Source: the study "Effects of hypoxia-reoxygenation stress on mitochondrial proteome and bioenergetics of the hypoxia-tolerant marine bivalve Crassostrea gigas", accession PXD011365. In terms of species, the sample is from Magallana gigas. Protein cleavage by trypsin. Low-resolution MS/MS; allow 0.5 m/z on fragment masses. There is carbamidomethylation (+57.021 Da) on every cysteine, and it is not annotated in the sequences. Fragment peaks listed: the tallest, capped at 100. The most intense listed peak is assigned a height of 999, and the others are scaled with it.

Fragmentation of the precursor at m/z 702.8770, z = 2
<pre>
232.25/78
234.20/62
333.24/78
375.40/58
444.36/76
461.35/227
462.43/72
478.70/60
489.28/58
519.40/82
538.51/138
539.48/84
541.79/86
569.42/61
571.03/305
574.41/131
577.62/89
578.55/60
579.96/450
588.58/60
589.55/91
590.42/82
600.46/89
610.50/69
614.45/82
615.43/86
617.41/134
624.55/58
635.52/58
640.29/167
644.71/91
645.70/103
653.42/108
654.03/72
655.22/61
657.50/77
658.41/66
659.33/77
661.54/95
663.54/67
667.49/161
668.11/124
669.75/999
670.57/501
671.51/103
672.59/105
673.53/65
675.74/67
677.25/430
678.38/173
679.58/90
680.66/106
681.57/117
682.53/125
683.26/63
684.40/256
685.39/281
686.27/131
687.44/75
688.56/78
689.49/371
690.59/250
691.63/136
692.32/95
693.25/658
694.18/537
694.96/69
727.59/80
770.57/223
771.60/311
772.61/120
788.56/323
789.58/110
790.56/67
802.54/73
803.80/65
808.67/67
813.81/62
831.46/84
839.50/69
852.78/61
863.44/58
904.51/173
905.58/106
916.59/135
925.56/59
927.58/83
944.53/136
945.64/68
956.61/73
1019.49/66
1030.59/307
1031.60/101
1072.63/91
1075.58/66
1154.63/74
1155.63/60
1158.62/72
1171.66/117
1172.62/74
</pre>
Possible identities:
1. VFQNQVDIQVSK (confidence 99%)
Molecular formula: C62H101N17O20
Precursor mass error: -1.0 ppm
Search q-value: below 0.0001
Measured neutral mass: 1403.739 Da
Residues whose order the peaks leave open: S11-K12
Ion assignments: 579.96 y10^2, 689.49 y6, 788.56 y7, 1030.59 y9, 571.03 y10-H2O^2, 461.35 y4, 944.53 b8, 916.59 y8, 617.41 b5, 574.41 y5, 1171.66 b10, 789.58 y7 iso1, 653.42 y11^2, 1031.60 y9 iso1, 1072.63 b9, 831.46 b7, 927.58 b8-NH3, 333.24 y3, 444.36 y4-NH3, 1172.62 b10 iso1, 1154.63 b10-NH3, 462.43 y4 iso1, 1158.62 y10, 945.64 b8 iso1, 234.20 y2, 1155.63 b10-NH3 iso1, 375.40 b3, 489.28 b4